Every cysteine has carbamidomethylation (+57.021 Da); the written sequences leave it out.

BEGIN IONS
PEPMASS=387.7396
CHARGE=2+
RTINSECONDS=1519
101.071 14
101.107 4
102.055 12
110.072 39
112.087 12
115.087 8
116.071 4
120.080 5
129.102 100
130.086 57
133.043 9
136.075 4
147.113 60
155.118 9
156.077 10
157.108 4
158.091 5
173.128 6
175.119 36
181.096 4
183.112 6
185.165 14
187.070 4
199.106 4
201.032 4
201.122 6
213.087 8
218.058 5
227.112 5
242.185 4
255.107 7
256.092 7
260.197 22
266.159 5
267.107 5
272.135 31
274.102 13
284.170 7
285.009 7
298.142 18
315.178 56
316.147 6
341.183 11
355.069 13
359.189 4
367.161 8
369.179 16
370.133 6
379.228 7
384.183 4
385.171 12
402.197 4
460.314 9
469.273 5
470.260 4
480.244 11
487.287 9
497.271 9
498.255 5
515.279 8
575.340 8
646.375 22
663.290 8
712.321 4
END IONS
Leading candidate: KADSIIK
Estimated confidence: 98%
Close rivals: none in contention
Modifications: none
Chemical formula: C34H63N9O11
Theoretical neutral mass: 773.4647 Da
Backbone bonds with an ion: 6 of 6
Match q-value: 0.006
Precursor neutral mass: 773.465 Da
Peak identities:
a1: 101.107
y1-H2O: 129.102
y1-NH3: 130.086
y1: 147.113
b2-NH3: 183.112
y2-H2O: 242.185
int. ADS-H2O: 256.092
y2: 260.197
int. ADS: 274.102
b3-NH3: 298.142
y6-NH3++: 315.178
precursor-NH3++: 379.228
b4-H2O: 384.183
b4-NH3: 385.171
b4: 402.197
y4: 460.314
a5: 487.287
b5-H2O: 497.271
b5-NH3: 498.255
b5: 515.279
y5: 575.340
y6: 646.375

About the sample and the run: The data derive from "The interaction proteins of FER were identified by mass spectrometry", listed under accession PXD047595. organism=Arabidopsis thaliana. Protease: trypsin. MS/MS on Q Exactive Plus, fragmentation by HCD.